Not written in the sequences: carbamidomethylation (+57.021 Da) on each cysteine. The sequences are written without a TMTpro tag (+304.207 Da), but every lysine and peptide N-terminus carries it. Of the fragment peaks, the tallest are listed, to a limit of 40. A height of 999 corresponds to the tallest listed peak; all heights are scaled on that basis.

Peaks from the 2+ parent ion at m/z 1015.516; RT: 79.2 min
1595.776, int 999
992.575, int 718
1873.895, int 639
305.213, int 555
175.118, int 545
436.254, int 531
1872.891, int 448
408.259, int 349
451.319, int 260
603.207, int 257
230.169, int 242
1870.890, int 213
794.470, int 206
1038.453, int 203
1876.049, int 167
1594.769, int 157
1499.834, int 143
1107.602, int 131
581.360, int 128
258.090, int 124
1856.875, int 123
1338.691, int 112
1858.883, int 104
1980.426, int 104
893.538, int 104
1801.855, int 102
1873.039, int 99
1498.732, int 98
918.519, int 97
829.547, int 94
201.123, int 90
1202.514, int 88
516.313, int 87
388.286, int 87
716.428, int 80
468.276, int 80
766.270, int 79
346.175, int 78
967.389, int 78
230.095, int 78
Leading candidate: MPCTEDYLSLILN[Deamidated]R - strong
Elemental formula: C82[13C]7H145N19[15N]2O28S2
Matched intensity: 42%
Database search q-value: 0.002
Protein match: Albumin (ALB, P02769)
Location: 469-482
Protein's organism: Bos taurus
Order taken from the database: P2-E5, Y7-L8, S9-L10, I11-N13
Peak labels: 992.575 is y8, 305.213 is whole tag, 175.118 is y1, 436.254 is b1, 408.259 is a1, 603.207 is int. PCTED, 1038.453 is b6, 1594.769 is y13, 1107.602 is y9, 516.313 is y4, 716.428 is y6, 766.270 is int. PCTEDY

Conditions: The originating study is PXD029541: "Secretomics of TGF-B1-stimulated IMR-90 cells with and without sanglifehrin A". Origin (species): Homo sapiens. Sample conditions: strain: IMR-90; material: lung fibroblast culture supernatant (secretome); method: TMT multiplexed, Orbitrap Fusion Lumos; extract: tryptic peptides. Proteolysis: trypsin.